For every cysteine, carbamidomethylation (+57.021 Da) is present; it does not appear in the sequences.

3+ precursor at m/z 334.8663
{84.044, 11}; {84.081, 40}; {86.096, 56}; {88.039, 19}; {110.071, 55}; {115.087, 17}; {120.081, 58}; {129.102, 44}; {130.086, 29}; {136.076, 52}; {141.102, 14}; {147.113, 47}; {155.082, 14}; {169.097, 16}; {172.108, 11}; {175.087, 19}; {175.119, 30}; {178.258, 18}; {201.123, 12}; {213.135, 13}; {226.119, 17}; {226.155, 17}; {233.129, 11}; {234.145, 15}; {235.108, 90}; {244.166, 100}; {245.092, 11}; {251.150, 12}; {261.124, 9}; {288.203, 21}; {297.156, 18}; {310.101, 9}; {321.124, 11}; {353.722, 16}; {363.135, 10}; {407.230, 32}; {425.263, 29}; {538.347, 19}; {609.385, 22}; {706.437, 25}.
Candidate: PQAPALHLR 99%
Calculated mass: 1001.5770 Da
Share of listed intensity explained: 31%
Bond coverage: 7 of 8
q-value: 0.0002
Source protein: Growth/differentiation factor 15 (GDF15, Q99988)
Protein positions: 150-158
Precursor neutral mass: 1001.577 Da
Residues whose order the peaks leave open: P1-Q2
Peak assignments: 84.044 -> Imm-Q-NH3; 86.096 -> Imm-L/I; 110.071 -> Imm-H; 175.119 -> y_1; 213.135 -> y_3^2; 226.119 -> b_2; 288.203 -> y_2; 297.156 -> b_3; 353.722 -> y_6^2; 425.263 -> y_3; 538.347 -> y_4; 609.385 -> y_5; 706.437 -> y_6

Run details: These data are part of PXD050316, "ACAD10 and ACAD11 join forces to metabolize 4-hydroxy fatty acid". Species: Homo sapiens. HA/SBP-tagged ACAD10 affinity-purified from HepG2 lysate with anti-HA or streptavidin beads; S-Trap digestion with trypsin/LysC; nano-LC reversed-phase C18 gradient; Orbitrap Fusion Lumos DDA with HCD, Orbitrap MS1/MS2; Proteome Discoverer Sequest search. Conditions of this sample: material: cell lysate affinity pull-down; extract: anti-HA pull-down. The sample was digested using trypsin. Fragmentation: HCD; instrument: Orbitrap Fusion Lumos.